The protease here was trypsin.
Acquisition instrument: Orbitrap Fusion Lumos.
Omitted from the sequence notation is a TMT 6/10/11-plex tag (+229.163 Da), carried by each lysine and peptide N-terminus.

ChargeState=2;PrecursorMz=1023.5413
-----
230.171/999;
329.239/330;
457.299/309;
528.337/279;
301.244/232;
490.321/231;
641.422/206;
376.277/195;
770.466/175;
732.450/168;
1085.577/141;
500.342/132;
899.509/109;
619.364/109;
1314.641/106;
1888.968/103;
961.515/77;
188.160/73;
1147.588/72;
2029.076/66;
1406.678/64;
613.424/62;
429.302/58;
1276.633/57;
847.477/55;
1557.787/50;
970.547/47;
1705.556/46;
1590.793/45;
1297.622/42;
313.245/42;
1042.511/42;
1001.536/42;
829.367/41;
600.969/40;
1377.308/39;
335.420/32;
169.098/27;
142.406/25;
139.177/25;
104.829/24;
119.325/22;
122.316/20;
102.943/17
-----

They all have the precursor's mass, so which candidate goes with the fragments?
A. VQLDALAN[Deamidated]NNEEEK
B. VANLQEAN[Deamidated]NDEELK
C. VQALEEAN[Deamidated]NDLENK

Answer: C, VQALEEAN[Deamidated]NDLENK.

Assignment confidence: high, 99%
Marked peaks: y1 at 376.277; y2 at 490.321; y3 at 619.364; y4 at 732.450; y5 at 847.477; y6 at 961.515; y8 at 1147.588; y9 at 1276.633; b1 at 329.239; b2 at 457.299; b3 at 528.337; b4 at 641.422; b5 at 770.466; b6 at 899.509; b7 at 970.547; b8 at 1085.577; b10 at 1314.641; b10-NH3 at 1297.622; a1 at 301.244; a2 at 429.302; a3 at 500.342; a4 at 613.424; cleaved tag at 230.171